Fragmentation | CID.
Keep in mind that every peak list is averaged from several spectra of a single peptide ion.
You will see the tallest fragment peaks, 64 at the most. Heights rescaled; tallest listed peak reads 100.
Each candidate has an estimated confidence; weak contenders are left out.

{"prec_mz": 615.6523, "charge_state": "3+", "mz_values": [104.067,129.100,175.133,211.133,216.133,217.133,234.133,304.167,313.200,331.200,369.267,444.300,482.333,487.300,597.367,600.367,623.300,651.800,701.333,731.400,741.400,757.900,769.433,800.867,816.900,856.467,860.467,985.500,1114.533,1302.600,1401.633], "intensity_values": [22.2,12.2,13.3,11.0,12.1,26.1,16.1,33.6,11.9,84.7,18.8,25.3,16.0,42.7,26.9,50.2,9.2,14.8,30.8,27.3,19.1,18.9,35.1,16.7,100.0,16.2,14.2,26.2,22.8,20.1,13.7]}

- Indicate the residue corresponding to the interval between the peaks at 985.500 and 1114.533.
  That is a gap of 129.033, so it matches glutamate (E) (residue mass 129.043).

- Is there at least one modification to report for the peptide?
  None.

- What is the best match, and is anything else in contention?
  RVILDGDSEEMGVIPSK
Confidence: firm

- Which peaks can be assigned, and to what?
  331.20 (y3), 600.37 (y6), 769.43 (b7), 701.33 (b13++), 731.40 (y7), 597.37 (b5), 985.50 (b9), 1114.53 (b10), 1302.60 (b12), 757.90 (b14++), 369.27 (b3), 856.47 (b8), 482.33 (b4), 651.80 (b12++), 860.47 (y8), 1401.63 (b13), 129.10 (y1-H2O), 216.13 (y2-H2O), 623.30 (b11++)

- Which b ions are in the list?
  b3, b4, b5, b7, b8, b9, b10, b11, b12, b13 and b14.